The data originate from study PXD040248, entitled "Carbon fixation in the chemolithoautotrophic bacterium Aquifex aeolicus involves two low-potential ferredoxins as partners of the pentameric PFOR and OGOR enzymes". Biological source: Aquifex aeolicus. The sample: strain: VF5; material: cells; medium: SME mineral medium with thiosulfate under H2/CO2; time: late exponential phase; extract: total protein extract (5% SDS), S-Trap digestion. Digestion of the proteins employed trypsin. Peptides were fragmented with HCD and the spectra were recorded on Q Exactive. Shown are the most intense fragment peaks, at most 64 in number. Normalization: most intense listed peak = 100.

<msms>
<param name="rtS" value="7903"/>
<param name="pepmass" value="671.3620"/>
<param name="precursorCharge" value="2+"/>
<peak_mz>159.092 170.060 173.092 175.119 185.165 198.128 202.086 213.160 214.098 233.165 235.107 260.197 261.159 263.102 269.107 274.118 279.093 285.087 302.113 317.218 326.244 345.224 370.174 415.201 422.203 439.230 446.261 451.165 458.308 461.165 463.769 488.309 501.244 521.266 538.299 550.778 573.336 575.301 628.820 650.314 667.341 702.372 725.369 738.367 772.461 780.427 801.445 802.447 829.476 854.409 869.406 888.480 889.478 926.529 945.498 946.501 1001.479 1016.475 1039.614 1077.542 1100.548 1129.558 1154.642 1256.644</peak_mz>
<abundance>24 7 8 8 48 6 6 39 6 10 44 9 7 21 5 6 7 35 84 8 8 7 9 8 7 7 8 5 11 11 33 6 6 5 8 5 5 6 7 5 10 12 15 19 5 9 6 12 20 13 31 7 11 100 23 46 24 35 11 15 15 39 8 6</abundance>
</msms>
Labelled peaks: 185.165 a2, 213.160 b2, 1129.558 y9, 1016.475 y8, 869.406 y7, 738.367 y6, 260.197 y2, 446.261 y4, 317.218 y3, 326.244 b3, 575.301 y5
Top candidate: LVLFMYEEGLK (confidence 0.99)
Mods: none; Cleavages seen: 8 of 10; Taxon: Aquifex aeolicus; Precursor neutral mass: 1340.709 Da; Stretches of unproven order: L1-V2, L10-K11
Probable co-eluting peptide: DFMGSVEDIGLR (2+), giving 175.119 y1, 263.102 b2, 345.224 y3, 451.165 b4, 458.308 y4, 573.336 y5, 702.372 y6, 801.445 y7, 888.480 y8, 945.498 y9